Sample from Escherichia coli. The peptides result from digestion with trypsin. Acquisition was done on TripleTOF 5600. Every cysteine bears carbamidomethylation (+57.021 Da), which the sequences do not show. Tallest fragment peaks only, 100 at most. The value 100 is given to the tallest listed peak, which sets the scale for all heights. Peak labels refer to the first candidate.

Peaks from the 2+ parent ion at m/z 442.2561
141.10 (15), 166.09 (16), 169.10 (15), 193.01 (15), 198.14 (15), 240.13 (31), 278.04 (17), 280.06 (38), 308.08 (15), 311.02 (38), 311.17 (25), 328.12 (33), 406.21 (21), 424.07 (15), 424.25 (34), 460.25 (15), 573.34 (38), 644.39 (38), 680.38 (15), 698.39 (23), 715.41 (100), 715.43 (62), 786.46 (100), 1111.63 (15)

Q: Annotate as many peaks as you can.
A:
460.25  y4
573.34  y5 +I
715.41  y7 +AA
786.46  y8 +A
240.13  b3 +PAA
311.17  b4 +A
424.25  b5 +I
680.38  b7 +QQ
698.39  y7-17

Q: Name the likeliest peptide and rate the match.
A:
  PAAAIQQGK [99%]

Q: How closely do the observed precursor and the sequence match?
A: Compared with the calculated m/z (442.2534), the error amounts to +6.0 ppm.

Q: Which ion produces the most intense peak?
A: The signal at m/z 715.41 is annotated y7: the last 7 residues (AAIQQGK), charge 1+.